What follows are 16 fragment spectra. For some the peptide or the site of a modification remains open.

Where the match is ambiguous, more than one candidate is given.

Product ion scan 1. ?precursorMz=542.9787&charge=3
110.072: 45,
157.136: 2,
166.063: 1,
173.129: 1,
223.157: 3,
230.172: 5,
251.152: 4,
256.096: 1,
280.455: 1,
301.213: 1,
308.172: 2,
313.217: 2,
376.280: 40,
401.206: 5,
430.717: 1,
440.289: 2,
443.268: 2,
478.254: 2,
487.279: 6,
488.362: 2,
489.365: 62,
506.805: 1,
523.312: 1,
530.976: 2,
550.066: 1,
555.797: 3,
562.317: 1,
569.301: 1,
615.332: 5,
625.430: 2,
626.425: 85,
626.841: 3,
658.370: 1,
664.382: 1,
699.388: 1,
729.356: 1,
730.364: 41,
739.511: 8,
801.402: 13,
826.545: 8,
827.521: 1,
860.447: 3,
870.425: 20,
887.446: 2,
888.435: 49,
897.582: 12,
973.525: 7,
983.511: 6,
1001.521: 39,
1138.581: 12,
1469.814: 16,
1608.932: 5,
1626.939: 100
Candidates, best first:
* (tmt)-AGEQDASIHLK(tmt)	99%
Precursor mass error: +0.0 ppm
Explained intensity: 90%
Taxon: Mus musculus
Annotated peaks:
110.072,H immonium
223.157,internal-IH-CO
230.172,cleaved tag
251.152,internal-IH
301.213,b1
376.280,y1
440.289,y6-H2O^2+
487.279,b3
489.365,y2
506.805,y7^2+
615.332,b4
626.425,y3
626.841,y9-NH3^2+
730.364,b5
739.511,y4
801.402,b6
826.545,y5
870.425,b7-H2O
888.435,b7
897.582,y6
973.525,a8
983.511,b8-H2O
1001.521,b8
1138.581,b9
1626.939,prec

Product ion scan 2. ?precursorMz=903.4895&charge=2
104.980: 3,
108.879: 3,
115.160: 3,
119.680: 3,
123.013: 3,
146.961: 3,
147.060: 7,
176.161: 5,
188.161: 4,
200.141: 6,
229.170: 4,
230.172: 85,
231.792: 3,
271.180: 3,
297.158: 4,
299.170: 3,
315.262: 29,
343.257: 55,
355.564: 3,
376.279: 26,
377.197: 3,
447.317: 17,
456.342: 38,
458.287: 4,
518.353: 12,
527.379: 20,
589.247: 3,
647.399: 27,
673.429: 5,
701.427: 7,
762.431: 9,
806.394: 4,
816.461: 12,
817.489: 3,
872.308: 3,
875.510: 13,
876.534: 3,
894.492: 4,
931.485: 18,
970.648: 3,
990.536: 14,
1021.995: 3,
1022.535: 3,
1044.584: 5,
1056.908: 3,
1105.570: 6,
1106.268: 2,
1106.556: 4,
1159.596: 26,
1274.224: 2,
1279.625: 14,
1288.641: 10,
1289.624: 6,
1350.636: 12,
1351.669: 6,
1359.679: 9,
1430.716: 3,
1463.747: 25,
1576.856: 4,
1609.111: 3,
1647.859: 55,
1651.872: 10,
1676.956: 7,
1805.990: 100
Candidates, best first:
* (tmt)-ILAC(pam)DDLDEAAK(tmt)	99%
Precursor mass error: -0.1 ppm
Explained intensity: 74%
Taxon: Mus musculus
Annotated peaks:
230.172,cleaved tag
315.262,a1
343.257,b1
376.279,y1
447.317,y2
456.342,b2
518.353,y3
527.379,b3
647.399,y4
673.429,a4
701.427,b4
762.431,y5
816.461,b5
875.510,y6
894.492,prec-H2O^2+
931.485,b6
990.536,y7
1105.570,y8
1159.596,b8
1279.625,y9
1288.641,b9
1359.679,b10
1430.716,b11
1463.747,y11
1805.990,prec

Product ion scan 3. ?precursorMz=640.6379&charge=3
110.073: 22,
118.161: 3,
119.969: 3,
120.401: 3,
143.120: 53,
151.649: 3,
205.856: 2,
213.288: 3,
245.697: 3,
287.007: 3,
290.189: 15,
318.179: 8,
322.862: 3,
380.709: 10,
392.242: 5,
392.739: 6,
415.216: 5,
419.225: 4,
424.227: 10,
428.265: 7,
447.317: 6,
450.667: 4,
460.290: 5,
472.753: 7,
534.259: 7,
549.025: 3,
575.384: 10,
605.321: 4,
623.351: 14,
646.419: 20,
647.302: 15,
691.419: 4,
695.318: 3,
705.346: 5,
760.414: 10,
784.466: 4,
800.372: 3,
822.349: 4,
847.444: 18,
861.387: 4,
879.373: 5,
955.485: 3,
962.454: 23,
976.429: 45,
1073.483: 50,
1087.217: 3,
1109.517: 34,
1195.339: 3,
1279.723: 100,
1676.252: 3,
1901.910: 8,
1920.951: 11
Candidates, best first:
* (tmt)-MVYHSPPGGEC(pam)ASER	90%
Precursor mass error: +2.6 ppm
Explained intensity: 34%
Taxon: Mus musculus
Annotated peaks:
110.073,H immonium
380.709,b4^2+
415.216,b5-H2O^2+
424.227,b5^2+
460.290,b2
472.753,b6^2+
623.351,b3
760.414,b4
822.349,y7
847.444,b5
879.373,y8
976.429,y9
1073.483,y10

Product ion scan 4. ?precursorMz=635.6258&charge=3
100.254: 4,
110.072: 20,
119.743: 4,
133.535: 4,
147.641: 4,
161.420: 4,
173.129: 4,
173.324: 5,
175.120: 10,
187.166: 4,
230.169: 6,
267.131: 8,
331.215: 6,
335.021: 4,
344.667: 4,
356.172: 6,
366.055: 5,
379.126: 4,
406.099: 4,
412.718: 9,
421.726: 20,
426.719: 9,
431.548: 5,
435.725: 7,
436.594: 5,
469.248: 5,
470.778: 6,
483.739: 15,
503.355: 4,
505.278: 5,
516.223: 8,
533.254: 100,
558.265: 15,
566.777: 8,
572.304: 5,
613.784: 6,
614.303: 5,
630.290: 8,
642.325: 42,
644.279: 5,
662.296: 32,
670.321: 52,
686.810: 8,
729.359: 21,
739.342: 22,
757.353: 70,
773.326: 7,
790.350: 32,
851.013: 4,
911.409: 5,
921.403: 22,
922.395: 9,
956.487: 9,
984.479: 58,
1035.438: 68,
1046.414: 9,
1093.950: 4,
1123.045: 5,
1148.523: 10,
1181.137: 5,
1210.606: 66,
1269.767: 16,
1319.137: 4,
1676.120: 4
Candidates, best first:
* (tmt)-C(pam)EHSINMQEPSC(pam)R	99%
Precursor mass error: +0.7 ppm
Explained intensity: 70%
Taxon: Mus musculus
Annotated peaks:
110.072,H immonium
175.120,y1
230.169,cleaved tag
267.131,y4^2+
426.719,b5-H2O^2+
435.725,b5^2+
483.739,b6-H2O^2+
516.223,y4-NH3
533.254,b2
558.265,b7^2+
613.784,b8-NH3^2+
642.325,a3
644.279,y5-H2O
662.296,y5
670.321,b3
686.810,b9^2+
729.359,a4
739.342,b4-H2O
757.353,b4
773.326,y6-NH3
790.350,y6
921.403,y7
956.487,a6
984.479,b6
1035.438,y8
1148.523,y9

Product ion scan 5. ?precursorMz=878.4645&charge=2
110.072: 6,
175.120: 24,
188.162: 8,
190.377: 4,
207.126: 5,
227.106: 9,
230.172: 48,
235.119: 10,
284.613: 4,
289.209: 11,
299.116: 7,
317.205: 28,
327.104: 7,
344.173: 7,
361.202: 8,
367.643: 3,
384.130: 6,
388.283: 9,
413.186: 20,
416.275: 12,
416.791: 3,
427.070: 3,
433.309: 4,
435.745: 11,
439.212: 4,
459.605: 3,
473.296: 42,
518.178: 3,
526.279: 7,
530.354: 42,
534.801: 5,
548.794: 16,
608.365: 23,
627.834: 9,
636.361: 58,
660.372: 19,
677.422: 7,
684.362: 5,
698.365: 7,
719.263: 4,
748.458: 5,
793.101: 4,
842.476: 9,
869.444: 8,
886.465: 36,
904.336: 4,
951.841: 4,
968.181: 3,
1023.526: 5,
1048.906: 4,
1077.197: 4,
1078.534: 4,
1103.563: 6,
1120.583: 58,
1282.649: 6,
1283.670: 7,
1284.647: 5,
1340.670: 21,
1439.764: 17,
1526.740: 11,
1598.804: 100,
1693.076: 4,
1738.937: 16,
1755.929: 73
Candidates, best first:
* (tmt)-SVGYPHPEWIWR	99%
Precursor mass error: +2.8 ppm
Explained intensity: 63%
Taxon: Mus musculus
Annotated peaks:
110.072,H immonium
175.120,y1
207.126,internal-PH-CO
227.106,internal-PE
230.172,cleaved tag
235.119,internal-PH
289.209,a1
317.205,b1
344.173,y2-NH3
361.202,y2
388.283,a2
413.186,internal-PEW
416.275,b2
435.745,b6^2+
473.296,b3
548.794,b8^2+
608.365,a4
636.361,b4
660.372,y4
698.365,b10^2+
869.444,y6-NH3
886.465,y6
1023.526,y7
1103.563,y8-NH3
1120.583,y8
1282.649,b9
1340.670,y10
1755.929,prec

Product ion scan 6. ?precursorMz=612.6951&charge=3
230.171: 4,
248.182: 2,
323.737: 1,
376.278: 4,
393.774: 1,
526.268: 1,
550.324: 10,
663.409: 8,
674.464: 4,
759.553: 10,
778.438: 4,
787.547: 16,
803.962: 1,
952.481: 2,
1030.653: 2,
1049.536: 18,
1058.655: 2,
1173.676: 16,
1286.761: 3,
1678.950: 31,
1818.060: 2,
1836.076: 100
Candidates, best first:
* (tmt)-LPSK(tmt)C(pam)EVC(pam)K(tmt)	90%
Precursor mass error: +0.9 ppm
Explained intensity: 54%
Annotated peaks:
230.171,cleaved tag
376.278,y1
550.324,y2
778.438,y4
952.481,y5
1030.653,a5
1058.655,b5
1286.761,b7
1836.076,prec

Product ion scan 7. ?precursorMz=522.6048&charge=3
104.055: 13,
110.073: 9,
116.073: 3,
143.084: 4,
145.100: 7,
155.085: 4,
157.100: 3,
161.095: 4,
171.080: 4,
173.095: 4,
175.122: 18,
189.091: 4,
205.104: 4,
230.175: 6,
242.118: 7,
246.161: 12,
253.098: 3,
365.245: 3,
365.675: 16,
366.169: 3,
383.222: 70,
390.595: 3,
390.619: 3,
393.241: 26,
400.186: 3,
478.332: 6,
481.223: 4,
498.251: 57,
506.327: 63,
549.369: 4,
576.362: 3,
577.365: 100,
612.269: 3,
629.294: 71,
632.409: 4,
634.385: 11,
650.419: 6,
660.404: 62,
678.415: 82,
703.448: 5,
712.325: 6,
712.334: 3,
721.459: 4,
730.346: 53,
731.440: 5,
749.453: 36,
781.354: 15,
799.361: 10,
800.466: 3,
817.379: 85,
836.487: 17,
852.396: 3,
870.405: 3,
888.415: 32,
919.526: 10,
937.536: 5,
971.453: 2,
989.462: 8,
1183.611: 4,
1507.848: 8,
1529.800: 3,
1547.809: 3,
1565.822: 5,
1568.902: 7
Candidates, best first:
* (tmt)-YLATASTMDHAR	99%
Precursor mass error: +3.5 ppm
Explained intensity: 90%
Taxon: Mus musculus
Annotated peaks:
104.055,M immonium
110.073,H immonium
145.100,internal-AT-CO
155.085,internal-AT-H2O
161.095,internal-ST-CO
171.080,internal-ST-H2O
173.095,internal-AT
175.122,y1
189.091,internal-ST
230.175,cleaved tag
246.161,y2
253.098,internal-DH
365.245,a1
365.675,y6^2+
383.222,y3
393.241,b1
400.186,y7-H2O^2+
478.332,a2
481.223,y4-NH3
498.251,y4
506.327,b2
549.369,a3
577.365,b3
612.269,y5-NH3
629.294,y5
650.419,a4
660.404,b4-H2O
678.415,b4
712.334,y6-H2O
721.459,a5
730.346,y6
731.440,b5-H2O
749.453,b5
799.361,y7-H2O
817.379,y7
836.487,b6
870.405,y8-H2O
888.415,y8
919.526,b7-H2O
937.536,b7
971.453,y9-H2O
989.462,y9
1183.611,b9
1565.822,prec

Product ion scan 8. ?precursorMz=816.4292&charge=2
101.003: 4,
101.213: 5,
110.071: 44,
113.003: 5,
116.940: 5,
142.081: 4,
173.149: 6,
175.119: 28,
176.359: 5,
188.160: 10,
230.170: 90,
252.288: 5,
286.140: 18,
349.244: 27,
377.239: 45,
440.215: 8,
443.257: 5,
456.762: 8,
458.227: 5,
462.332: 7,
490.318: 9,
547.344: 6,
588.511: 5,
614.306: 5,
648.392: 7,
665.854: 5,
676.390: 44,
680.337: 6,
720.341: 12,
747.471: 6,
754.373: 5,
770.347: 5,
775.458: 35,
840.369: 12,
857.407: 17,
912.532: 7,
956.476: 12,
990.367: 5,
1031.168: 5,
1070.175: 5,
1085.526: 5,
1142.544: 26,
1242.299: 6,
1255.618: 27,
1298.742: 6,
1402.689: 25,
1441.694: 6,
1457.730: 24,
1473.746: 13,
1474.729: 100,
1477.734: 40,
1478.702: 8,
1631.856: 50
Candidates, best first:
* (tmt)-FLGEVHC(pam)GTNVR	99%
Precursor mass error: -0.9 ppm
Explained intensity: 63%
Taxon: Mus musculus
Annotated peaks:
110.071,H immonium
175.119,y1
230.170,cleaved tag
286.140,internal-GEV
349.244,a1
377.239,b1
456.762,b6^2+
462.332,a2
490.318,b2
547.344,b3
648.392,a4
676.390,b4
720.341,y6
775.458,b5
840.369,y7-NH3
857.407,y7
912.532,b6
956.476,y8
1085.526,y9
1142.544,y10
1255.618,y11
1457.730,b11
1631.856,prec

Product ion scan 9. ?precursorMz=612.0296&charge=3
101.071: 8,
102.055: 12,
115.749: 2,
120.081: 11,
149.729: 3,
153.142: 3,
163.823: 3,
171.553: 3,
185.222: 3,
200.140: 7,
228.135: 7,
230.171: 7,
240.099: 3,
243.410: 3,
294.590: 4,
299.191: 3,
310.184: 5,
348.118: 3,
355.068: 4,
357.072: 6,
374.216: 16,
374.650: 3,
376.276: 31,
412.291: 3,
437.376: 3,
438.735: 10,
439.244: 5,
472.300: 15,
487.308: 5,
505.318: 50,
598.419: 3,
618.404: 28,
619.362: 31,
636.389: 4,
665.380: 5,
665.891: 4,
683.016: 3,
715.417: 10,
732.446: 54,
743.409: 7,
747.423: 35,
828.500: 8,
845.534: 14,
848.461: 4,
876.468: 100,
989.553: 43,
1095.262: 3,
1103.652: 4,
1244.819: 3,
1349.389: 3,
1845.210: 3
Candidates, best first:
* (tmt)-ELFQELLNLEK(tmt)	99%
Precursor mass error: +0.9 ppm
Explained intensity: 78%
Taxon: Mus musculus
Annotated peaks:
101.071,Q immonium
102.055,E immonium
120.081,F immonium
200.140,internal-LN-CO
228.135,internal-LN
230.171,cleaved tag
376.276,y1
472.300,b2
487.308,y2-H2O
505.318,y2
618.404,y3
619.362,b3
715.417,y4-NH3
732.446,y4
747.423,b4
828.500,y5-NH3
845.534,y5
876.468,b5
989.553,b6

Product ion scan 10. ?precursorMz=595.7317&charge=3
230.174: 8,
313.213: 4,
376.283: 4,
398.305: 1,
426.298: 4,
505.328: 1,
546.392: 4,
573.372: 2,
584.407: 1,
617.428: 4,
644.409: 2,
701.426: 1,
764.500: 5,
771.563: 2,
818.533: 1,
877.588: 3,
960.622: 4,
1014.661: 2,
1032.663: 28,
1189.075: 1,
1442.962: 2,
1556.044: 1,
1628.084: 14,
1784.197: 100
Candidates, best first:
* (tmt)-IAK(tmt)PVSLLEK(tmt)	90%
Precursor mass error: -0.6 ppm
Explained intensity: 12%
Taxon: Mus musculus
Annotated peaks:
230.174,cleaved tag
376.283,y1
426.298,b4-NH3^2+
505.328,y2
584.407,b7^2+
771.563,b3
818.533,y5
1014.661,y7
1442.962,y9

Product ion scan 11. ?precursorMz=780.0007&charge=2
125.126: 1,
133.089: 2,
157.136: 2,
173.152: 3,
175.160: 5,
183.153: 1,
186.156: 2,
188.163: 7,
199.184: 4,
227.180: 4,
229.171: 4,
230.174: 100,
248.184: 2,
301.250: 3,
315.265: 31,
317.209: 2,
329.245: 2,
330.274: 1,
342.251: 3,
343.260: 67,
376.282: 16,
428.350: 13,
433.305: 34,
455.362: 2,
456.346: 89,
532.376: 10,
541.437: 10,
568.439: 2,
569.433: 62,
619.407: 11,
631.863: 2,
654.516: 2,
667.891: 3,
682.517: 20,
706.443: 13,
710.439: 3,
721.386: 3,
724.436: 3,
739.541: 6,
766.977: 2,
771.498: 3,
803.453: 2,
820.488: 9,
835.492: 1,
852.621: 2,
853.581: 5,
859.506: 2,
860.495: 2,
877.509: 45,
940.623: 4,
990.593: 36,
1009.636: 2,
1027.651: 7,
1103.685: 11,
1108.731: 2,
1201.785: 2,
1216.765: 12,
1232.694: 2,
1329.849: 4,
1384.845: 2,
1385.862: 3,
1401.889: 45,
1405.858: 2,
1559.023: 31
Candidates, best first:
* (tmt)-LLIIGNSSVGK(tmt)	40%
* (tmt)-ILIIGNSSVGK(tmt)	40%
* (tmt)-LLLIGNSSVGK(tmt)	15%
I/L variants: identical fragment masses.
Annotated peaks (best match):
199.184,internal-LI-CO
227.180,internal-LI
230.174,cleaved tag
315.265,a1
343.260,b1
376.282,y1
428.350,a2
433.305,y2
456.346,b2
532.376,y3
541.437,a3
569.433,b3
619.407,y4
682.517,b4
706.443,y5
739.541,b5
771.498,prec-NH3^2+
803.453,y6-NH3
820.488,y6
853.581,b6
859.506,y7-H2O
877.509,y7
940.623,b7
990.593,y8
1009.636,b8-H2O
1027.651,b8
1103.685,y9
1216.765,y10
1559.023,prec

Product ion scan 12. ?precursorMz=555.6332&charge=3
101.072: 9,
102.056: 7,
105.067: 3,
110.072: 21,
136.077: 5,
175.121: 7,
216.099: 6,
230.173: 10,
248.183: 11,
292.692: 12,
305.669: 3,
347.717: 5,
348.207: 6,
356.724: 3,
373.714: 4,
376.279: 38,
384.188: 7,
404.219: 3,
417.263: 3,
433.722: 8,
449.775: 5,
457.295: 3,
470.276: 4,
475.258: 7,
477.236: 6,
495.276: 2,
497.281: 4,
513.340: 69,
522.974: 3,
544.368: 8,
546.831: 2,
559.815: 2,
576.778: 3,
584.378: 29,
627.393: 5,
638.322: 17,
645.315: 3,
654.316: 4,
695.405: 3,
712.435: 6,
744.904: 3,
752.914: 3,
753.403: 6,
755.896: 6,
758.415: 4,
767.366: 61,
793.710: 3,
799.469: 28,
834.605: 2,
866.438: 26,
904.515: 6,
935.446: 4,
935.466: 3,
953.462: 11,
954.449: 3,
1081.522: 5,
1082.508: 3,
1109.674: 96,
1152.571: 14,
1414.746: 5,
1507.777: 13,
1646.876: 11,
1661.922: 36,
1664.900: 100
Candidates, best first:
* (tmt)-C(pam)AYEVSQAHK(tmt)	99%
Precursor mass error: +1.2 ppm
Explained intensity: 63%
Taxon: Mus musculus
Annotated peaks:
101.072,Q immonium
102.056,E immonium
110.072,H immonium
136.077,Y immonium
216.099,internal-SQ
230.173,cleaved tag
292.692,y3^2+
348.207,y4-NH3^2+
356.724,y4^2+
376.279,y1
404.219,b1
449.775,y6^2+
475.258,b2
513.340,y2
584.378,y3
638.322,b3
645.315,b9^2+
695.405,y4-NH3
712.435,y4
767.366,b4
799.469,y5
866.438,b5
935.446,b6-H2O
953.462,b6
1081.522,b7
1152.571,b8
1664.900,prec

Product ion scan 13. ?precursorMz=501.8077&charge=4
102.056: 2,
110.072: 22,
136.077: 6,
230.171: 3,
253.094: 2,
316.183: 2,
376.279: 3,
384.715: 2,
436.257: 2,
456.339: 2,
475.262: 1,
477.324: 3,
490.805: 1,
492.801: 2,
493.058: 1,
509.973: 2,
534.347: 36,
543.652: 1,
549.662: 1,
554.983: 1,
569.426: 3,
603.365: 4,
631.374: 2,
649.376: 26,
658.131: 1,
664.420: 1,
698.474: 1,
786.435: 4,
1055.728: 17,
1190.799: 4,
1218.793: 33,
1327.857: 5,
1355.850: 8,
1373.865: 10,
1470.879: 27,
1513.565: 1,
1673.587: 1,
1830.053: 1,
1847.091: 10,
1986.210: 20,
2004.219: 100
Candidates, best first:
* (tmt)-LILEK(tmt)YHDGTK(tmt)	99%
Precursor mass error: -0.4 ppm
Explained intensity: 84%
Taxon: Mus musculus
Annotated peaks:
102.056,E immonium
110.072,H immonium
136.077,Y immonium
230.171,cleaved tag
253.094,internal-HD
316.183,y4-H2O^2+
376.279,y1
384.715,y5-H2O^2+
436.257,y7^3+
456.339,b2
477.324,y2
509.973,b9^3+
534.347,y3
543.652,b10^3+
569.426,b3
649.376,y4
698.474,b4
786.435,y5
1055.728,b5
1190.799,a6
1218.793,b6
1327.857,a7
1355.850,b7
1470.879,b8
2004.219,prec

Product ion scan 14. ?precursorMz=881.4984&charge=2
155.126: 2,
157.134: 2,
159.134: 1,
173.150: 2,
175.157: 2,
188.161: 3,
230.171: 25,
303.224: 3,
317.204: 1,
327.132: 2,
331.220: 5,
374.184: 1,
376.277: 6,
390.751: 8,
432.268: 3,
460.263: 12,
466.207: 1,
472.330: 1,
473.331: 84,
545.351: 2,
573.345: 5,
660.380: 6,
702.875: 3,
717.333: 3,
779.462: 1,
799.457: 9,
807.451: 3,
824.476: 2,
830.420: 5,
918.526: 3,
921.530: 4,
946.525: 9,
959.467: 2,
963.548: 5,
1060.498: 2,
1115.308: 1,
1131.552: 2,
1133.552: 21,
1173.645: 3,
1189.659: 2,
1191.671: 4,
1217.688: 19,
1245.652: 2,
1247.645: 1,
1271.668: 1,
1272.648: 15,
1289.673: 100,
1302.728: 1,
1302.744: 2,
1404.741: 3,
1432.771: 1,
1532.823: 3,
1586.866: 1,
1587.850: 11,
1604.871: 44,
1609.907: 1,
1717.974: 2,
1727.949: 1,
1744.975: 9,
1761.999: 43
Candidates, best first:
* (tmt)-TEISFRPNDPK(tmt)	99%
Precursor mass error: -0.2 ppm
Explained intensity: 66%
Taxon: Mus musculus
Annotated peaks:
230.171,cleaved tag
303.224,a1
327.132,internal-PND
331.220,b1
376.277,y1
432.268,a2
460.263,b2
473.331,y2
545.351,a3
573.345,b3
660.380,b4
799.457,y5
807.451,b5
946.525,b6-NH3
963.548,b6
1189.659,y8
1271.668,b9-H2O
1272.648,b9-NH3
1289.673,b9
1302.744,y9
1761.999,prec

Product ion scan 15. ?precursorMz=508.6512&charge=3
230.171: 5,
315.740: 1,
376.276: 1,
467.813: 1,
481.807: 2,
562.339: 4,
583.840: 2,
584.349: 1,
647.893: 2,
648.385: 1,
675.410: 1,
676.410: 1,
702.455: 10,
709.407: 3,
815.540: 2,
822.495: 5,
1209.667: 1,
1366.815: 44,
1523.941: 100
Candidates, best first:
* (tmt)-K(tmt)DLFGEK(tmt)	90%
Precursor mass error: -0.7 ppm
Explained intensity: 70%
Taxon: Mus musculus
Annotated peaks:
230.171,cleaved tag
376.276,y1
481.807,b4^2+
562.339,y3
702.455,b2
709.407,y4
815.540,b3
822.495,y5
1523.941,prec

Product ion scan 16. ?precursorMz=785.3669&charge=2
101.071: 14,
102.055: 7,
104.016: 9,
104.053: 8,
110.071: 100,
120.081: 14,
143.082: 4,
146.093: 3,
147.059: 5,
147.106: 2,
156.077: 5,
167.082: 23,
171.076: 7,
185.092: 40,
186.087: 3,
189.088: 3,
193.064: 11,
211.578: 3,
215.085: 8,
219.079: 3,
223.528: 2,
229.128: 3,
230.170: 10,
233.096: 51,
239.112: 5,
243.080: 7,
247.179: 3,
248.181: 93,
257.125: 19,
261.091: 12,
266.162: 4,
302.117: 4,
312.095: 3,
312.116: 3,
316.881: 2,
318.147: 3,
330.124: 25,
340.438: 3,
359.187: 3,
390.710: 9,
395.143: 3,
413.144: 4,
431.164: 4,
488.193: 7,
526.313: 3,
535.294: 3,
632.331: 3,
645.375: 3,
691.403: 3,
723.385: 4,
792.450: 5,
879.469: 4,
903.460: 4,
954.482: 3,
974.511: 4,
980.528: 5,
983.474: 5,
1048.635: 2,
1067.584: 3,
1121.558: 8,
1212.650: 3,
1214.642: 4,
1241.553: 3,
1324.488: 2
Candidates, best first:
* (tmt)-EMSTFASVGTHC(pam)	90%
Precursor mass error: +1.7 ppm
Explained intensity: 31%
Taxon: Mus musculus
Annotated peaks:
102.055,E immonium
104.053,M immonium
110.071,H immonium
120.081,F immonium
193.064,y1
230.170,cleaved tag
330.124,y2
488.193,y4
983.474,b7
1121.558,b9-H2O

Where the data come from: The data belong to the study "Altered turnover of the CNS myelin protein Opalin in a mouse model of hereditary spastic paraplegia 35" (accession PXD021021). Sample: Mus musculus. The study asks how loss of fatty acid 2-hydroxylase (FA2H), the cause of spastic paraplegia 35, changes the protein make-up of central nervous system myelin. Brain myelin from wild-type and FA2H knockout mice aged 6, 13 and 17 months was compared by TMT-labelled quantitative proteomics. enzyme=trypsin. For these measurements the instrument was LTQ Orbitrap Velos. Processing: isotope clusters collapsed and converted to charge 1; other peaks left as measured.